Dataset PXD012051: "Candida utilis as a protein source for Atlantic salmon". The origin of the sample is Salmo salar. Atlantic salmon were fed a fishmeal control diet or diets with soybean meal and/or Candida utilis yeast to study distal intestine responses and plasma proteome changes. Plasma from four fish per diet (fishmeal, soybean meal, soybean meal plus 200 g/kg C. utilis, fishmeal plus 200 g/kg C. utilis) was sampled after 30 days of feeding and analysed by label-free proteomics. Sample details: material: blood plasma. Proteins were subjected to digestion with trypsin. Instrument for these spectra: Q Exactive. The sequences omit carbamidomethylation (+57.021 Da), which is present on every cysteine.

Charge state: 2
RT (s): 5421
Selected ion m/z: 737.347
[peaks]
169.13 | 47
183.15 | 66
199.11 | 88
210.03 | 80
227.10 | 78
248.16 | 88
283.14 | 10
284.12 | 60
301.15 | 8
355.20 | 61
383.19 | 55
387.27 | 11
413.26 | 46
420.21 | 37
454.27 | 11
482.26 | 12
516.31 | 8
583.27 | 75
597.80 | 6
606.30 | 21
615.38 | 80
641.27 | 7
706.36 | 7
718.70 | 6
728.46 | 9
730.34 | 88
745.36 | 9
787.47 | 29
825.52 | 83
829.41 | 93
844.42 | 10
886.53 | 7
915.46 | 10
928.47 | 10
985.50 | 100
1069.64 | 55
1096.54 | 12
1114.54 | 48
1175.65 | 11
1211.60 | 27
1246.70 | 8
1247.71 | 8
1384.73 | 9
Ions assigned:
m/z 248.16: y2 +TK
m/z 420.21: y4 +GD
m/z 583.27: y5 +Y
m/z 730.34: y6 +F
m/z 829.41: y7 +V
m/z 928.47: y8 +V
m/z 985.50: y9 +G
m/z 1114.54: y10 +E
m/z 1211.60: y11 +P
m/z 606.30: y11^2
m/z 1096.54: y10-H2O
m/z 284.12: internal PEG
m/z 383.19: internal PEGV
m/z 482.26: internal PEGVV
Top hit: FDPEGVVFYGDTK
Match confidence: secure
Mods: none
Chemical formula: C69H96N14O22
Theoretical neutral mass: 1472.6824 Da
Intensity explained: 46%
Backbone bonds with an ion: 9 of 12
Protein's organism: Salmo salar
Measured neutral mass: 1472.679 Da
Cleavage: one end was not made by the enzyme
Order not shown by the fragments: F1-D2, G10-D11, T12-K13